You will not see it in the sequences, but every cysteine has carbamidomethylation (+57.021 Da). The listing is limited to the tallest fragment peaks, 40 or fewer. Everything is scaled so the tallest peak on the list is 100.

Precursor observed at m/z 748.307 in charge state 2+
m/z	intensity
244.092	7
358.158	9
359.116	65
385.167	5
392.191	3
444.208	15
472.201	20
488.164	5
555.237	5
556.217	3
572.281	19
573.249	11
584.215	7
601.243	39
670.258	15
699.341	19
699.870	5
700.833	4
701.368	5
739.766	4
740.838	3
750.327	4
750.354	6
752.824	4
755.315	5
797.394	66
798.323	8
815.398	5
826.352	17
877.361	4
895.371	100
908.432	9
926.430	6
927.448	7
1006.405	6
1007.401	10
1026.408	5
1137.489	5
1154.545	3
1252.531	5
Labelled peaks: 895.371 (y9), 797.394 (y9-H3PO4), 359.116 (b3), 601.243 (b5), 472.201 (b4), 572.281 (y6-H3PO4), 826.352 (b8), 670.258 (y6), 444.208 (a4), 573.249 (a5), 358.158 (DLE internal), 798.323 (y8), 244.092 (b2), 584.215 (b5-NH3), 1006.405 (y10-H2O), 926.430 (y10-H3PO4), 755.315 (b7), 1137.489 (y11), 1252.531 (y12), 877.361 (y9-H2O), 1154.545 (y12-H3PO4)
First choice: DQDLEPGAPS[Phospho]MGAK
Probability correct: 99%
Mods: phosphorylation on S10
Matched intensity: 80%
Backbone bonds with an ion: 7 of 13
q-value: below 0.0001
Protein's organism: Homo sapiens
Measured neutral mass: 1494.599 Da
Order not fixed by the main ion series: D1-Q2, P9-K14

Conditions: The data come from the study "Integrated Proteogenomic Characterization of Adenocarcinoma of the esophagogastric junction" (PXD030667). Organism(s): Homo sapiens. Proteogenomic study of adenocarcinoma of the esophagogastric junction (AEG), profiling the proteome and phosphoproteome of tumor tissues and paired normal adjacent tissues from 103 untreated patients. Tumor versus normal differences and proteomic subtypes of tumors were examined. The proteins underwent trypsin digestion. Measurements were performed with autoflex as the instrument.